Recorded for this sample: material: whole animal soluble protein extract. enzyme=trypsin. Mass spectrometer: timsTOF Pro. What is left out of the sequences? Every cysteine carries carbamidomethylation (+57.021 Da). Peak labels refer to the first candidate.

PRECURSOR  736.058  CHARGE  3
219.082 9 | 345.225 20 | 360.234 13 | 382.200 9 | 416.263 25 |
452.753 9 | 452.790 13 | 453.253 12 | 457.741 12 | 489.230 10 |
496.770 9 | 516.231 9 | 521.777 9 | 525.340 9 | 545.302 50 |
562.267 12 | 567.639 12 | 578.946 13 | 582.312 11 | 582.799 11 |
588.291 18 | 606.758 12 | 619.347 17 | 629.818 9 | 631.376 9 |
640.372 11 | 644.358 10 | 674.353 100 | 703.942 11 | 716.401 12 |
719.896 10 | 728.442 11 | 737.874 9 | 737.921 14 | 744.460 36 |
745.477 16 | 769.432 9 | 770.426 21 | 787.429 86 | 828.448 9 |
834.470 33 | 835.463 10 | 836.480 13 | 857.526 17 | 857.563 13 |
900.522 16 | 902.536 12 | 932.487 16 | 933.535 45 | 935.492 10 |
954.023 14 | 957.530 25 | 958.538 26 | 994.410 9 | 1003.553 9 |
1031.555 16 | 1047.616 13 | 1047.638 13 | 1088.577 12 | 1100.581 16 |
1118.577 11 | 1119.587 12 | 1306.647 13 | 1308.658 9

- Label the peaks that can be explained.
  345.23: y3
416.26: y4
457.74: b7-H2O²⁺
545.30: y5
640.37: b5
674.35: y6
769.43: b6
787.43: y7
900.52: y8
932.49: b7
957.53: y9
958.54: y9 13C
1003.55: a8
1031.56: b8
1088.58: y10
1100.58: b9-H2O
1118.58: b9
1119.59: b9 13C
1306.65: b11

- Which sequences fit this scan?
  1. YLLLHEYVSMGLLEEAGIR | 99%

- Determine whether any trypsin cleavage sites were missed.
  No.

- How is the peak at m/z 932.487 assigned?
  Ion: b7. m/z: 932.487. Corresponds to the first 7 residues (YLLLHEY), charge 1+.

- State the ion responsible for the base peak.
  The peak at m/z 674.353 is assigned to y6, which represents the last 6 residues (EEAGIR), charge 1+.